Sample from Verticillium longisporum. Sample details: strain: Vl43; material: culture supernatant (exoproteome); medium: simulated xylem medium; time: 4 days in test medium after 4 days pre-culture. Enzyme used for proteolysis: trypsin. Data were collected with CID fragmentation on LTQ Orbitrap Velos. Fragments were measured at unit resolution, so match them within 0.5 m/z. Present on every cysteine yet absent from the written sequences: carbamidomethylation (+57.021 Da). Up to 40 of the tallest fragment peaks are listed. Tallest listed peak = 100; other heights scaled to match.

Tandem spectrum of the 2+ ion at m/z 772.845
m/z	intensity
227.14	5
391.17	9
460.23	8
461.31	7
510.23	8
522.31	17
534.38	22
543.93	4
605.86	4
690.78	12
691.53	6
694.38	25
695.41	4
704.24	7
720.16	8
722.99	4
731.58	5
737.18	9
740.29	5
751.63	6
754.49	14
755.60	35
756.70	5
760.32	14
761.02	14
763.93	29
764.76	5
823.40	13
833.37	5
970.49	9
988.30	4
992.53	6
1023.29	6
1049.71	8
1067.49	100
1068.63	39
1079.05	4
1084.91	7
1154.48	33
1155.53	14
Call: WGFSPFEGDGNGFK
Confidence in the match: fairly confident, 90%
Modified residues: none
Intensity explained: 63%
Cleavages seen: 6 of 13
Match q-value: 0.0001
Measured neutral mass: 1543.675 Da
Peak assignments: [(1067.49, "y10"), (1068.63, "y10 M+1"), (1154.48, "y11"), (763.93, "precursor-18^2"), (694.38, "y7"), (534.38, "y10^2"), (522.31, "y5"), (1155.53, "y11 M+1"), (823.40, "y8"), (970.49, "y9"), (391.17, "b3"), (460.23, "b4-18"), (704.24, "b6-18"), (833.37, "b7-18"), (227.14, "b2-17"), (695.41, "y7 M+1")]